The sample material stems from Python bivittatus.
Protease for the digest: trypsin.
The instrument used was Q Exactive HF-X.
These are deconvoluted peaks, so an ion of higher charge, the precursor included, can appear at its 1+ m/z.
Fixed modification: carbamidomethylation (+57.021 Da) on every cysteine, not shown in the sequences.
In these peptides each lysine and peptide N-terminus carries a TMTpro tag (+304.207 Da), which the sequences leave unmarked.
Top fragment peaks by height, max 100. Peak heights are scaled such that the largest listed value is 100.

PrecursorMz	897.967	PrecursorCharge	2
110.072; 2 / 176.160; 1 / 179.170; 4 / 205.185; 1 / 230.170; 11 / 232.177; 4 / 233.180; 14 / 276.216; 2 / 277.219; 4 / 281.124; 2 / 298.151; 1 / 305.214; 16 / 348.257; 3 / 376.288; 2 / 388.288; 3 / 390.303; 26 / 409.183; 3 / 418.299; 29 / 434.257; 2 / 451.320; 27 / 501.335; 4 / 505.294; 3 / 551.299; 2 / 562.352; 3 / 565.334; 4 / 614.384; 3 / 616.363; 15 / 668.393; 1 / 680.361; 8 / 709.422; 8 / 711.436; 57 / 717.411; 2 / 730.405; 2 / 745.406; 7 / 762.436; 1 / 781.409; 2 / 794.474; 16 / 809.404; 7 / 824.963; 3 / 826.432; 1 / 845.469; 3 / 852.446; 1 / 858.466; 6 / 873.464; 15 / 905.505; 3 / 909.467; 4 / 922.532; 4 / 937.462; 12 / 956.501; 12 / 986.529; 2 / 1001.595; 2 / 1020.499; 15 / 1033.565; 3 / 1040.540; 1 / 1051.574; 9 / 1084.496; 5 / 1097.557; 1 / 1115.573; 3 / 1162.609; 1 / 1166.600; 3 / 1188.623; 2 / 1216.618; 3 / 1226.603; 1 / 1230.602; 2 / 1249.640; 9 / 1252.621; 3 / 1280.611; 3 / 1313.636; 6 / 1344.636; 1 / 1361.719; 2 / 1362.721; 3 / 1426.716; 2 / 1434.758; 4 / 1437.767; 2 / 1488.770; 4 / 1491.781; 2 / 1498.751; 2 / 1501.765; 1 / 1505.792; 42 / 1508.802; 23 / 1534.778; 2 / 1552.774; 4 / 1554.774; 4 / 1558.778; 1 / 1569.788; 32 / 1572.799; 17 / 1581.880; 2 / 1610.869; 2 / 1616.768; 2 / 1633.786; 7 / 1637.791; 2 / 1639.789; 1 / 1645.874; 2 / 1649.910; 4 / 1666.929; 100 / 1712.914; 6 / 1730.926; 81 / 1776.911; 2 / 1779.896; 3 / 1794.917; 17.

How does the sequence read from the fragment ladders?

A precursor at m/z 897.967 with charge 2+ means a neutral mass of 1793.919 Da.

y series (read from the C-terminus; start 19.018, water plus a proton):
y1 451.320: +432.302 = K(+304.21)
y2 614.384: +163.064 = Y
y3 711.436: +97.052 = P
y4 858.466: +147.030 = M(+15.99)
y5 986.529: +128.063 = Q
y6 1115.573: +129.044 = E
y7 1230.602: +115.029 = D
Gap from the last y ion to MH+: 564.32 = perhaps L/I + M(+15.99), or P + Y, after taking off the terminal +304.21 (order unknown)

Stepping through the b ions from the N-terminus, beginning from a proton (1.007):
b1 418.299: +417.292 = L/I with the terminal +304.21
b2 565.334: +147.035 = M(+15.99)
b3 680.361: +115.027 = D
b4 809.404: +129.043 = E
b5 937.462: +128.058 = Q
b6 1084.496: +147.034 = M(+15.99)
Last b ion to MH+ minus water: 692.42 = a stretch of undetermined residues

The peptide matched here is IM[Oxidation]DEQM[Oxidation]PYK; its mass is calculated as 1793.919 Da. These steps cannot tell L from I.

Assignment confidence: very strong
Labelled peaks: 711.44 = y3 | 418.30 = b1 | 451.32 = y1 | 390.30 = a1 | 1794.92 = precursor | 794.47 = y4-64 | 305.21 = tag ion | 1020.50 = b6-64 | 616.36 = b3-64 | 873.46 = b5-64 | 937.46 = b5 | 1051.57 = y6-64 | 680.36 = b3 | 745.41 = b4-64 | 809.40 = b4 | 858.47 = y4 | 1313.64 = y8-64 | 1084.50 = b6 | 565.33 = b2 | 922.53 = y5-64 | 501.34 = b2-64 | 909.47 = a5 | 614.38 = y2 | 1166.60 = y7-64 | 1280.61 = b8-64 | 1115.57 = y6 | 1230.60 = y7 | 986.53 = y5 | 781.41 = a4 | 1097.56 = y6-18